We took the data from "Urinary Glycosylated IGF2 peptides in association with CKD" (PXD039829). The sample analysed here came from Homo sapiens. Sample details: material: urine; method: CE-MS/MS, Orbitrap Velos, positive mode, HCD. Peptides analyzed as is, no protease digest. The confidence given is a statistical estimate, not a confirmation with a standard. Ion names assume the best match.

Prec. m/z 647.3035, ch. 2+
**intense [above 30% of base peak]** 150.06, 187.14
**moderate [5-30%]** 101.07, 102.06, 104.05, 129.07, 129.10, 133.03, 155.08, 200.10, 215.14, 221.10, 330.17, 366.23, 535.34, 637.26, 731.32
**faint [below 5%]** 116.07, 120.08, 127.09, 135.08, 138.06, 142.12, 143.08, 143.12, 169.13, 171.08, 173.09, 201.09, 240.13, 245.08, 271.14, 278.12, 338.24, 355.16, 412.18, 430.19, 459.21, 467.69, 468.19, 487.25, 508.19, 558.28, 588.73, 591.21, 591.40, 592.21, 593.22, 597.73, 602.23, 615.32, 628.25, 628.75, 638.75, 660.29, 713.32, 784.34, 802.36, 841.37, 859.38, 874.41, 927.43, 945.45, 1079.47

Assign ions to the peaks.
101.07 internal-AG-CO; 102.06 E immonium; 104.05 M immonium; 129.07 internal-AG; 143.08 internal-AA; 150.06 y1; 173.09 internal-EA-CO; 187.14 a2; 200.10 internal-AAG; 201.09 internal-EA; 215.14 b2; 221.10 y2; 245.08 internal-DE; 271.14 internal-AAGA; 278.12 y3; 330.17 b3; 430.19 internal-DEKG; 459.21 b4; 945.45 b9; 1079.47 y11

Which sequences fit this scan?
TIDEKGTEAAGAM [99%]